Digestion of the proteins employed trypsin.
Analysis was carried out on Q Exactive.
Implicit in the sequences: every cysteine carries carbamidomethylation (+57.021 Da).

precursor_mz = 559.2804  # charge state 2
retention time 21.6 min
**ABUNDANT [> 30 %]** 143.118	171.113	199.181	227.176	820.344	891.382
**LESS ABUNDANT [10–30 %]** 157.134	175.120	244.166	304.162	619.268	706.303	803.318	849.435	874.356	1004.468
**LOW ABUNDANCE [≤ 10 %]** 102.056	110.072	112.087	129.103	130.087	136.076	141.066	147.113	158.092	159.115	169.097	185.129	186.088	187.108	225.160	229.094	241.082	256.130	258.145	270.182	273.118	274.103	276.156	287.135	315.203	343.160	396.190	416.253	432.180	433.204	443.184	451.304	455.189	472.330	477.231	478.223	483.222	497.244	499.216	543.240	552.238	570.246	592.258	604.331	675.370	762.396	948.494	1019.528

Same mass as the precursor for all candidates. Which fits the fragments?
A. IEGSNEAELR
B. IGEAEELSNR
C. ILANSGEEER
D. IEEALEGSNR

Choose C, ILANSGEEER. Matches (b and y ions) = 2 for A, 3 for B, 9 for C and 2 for D.

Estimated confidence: firm
Peak labels:
175.120 → y1
304.162 → y2
433.204 → y3
619.268 → y5
706.303 → y6
820.344 → y7
891.382 → y8
1004.468 → y9
227.176 → b2
158.092 → y1-NH3
287.135 → y2-NH3
803.318 → y7-NH3
874.356 → y8-NH3
199.181 → a2
157.134 → int. LA-CO
185.129 → int. LA
186.088 → int. AN
273.118 → int. ANS
274.103 → int. SGE
102.056 → imm(E)
112.087 → imm(R-NH3)